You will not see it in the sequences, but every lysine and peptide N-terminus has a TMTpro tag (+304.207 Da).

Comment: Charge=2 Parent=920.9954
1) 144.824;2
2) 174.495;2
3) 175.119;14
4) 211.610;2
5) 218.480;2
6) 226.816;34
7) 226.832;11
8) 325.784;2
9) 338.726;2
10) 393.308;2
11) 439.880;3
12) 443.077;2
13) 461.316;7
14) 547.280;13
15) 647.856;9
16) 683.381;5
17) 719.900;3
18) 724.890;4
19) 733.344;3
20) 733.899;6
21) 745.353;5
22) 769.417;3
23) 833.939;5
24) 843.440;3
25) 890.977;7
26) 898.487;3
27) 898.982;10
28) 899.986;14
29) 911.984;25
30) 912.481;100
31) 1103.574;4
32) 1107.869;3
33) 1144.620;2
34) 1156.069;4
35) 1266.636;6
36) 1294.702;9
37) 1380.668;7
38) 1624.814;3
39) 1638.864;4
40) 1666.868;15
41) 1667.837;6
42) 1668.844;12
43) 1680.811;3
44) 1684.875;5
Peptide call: RNYGSLIGEATAER
Certainty: firm, 99%
Formula: C72[13C]7H130N22[15N]2O26
Theoretical neutral mass: 1839.9764 Da
Intensity explained: 62%
Bond coverage: 9 of 13
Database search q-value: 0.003
Order not fixed by the main ion series: G4-I7, G8-E9
Explained peaks: [(175.119, "y1"), (547.280, "y5"), (733.344, "y7"), (1103.574, "y11"), (1266.636, "y12"), (1380.668, "y13"), (461.316, "b1"), (1294.702, "b9"), (647.856, "b9^2"), (683.381, "b10^2"), (733.899, "b11^2"), (769.417, "b12^2"), (1666.868, "b13"), (833.939, "b13^2"), (724.890, "b11-H2O^2"), (1638.864, "a13"), (911.984, "parent-H2O^2"), (912.481, "parent-NH3^2")]

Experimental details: Proteins were digested with trypsin. Tandem mass spectra were obtained on Orbitrap Fusion Lumos.